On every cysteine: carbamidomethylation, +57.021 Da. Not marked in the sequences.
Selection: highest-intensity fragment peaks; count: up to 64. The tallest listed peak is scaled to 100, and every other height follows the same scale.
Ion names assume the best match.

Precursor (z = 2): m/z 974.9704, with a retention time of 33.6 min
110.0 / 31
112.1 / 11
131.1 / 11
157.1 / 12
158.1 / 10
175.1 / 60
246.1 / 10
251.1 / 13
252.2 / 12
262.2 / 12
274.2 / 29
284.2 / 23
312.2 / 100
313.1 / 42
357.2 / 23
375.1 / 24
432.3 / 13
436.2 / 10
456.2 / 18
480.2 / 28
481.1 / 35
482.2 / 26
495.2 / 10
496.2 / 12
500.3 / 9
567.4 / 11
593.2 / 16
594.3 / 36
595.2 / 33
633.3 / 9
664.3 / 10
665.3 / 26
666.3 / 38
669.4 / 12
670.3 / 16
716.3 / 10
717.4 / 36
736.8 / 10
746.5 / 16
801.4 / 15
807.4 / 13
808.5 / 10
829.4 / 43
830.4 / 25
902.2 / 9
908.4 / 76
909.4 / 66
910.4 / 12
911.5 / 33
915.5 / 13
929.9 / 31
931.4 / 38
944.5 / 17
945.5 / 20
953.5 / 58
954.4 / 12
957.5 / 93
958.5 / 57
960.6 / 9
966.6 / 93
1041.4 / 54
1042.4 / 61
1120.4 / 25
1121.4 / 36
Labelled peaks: 110.0 = imm(H) | 157.1 = y1-18 | 175.1 = y1 | 246.1 = a2 | 262.2 = y2 | 274.2 = b2 | 375.1 = b3 | 456.2 = b4-18 | 670.3 = y6 | 801.4 = a7 | 807.4 = y7 | 829.4 = b7 | 830.4 = b7 M+1 | 908.4 = y8 | 1041.4 = b9 | 1120.4 = y10
Peptide call: LCTVAQRPDTHGYSTSR (99%)
PTMs: only the fixed ones
Molecular formula: C80H129N27O28S
Theoretical neutral mass: 1947.9221 Da
Error: +2.1 ppm
Intensity explained: 26%
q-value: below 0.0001
Measured neutral mass: 1947.926 Da
Order not fixed by the main ion series: L1-C2, V4-R7, P8-D9, G12-T15

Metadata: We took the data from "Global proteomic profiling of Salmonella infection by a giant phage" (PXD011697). Sample from Salmonella phage SPN3US. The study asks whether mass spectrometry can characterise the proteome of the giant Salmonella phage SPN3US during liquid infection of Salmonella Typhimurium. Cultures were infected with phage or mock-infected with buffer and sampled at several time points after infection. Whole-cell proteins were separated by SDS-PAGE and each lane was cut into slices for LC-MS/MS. Recorded for this sample: material: cells; medium: M9CA medium with glucose. Proteins were digested with trypsin. Source instrument: Orbitrap Fusion Lumos. Expect fragment mass errors of up to 0.5 m/z.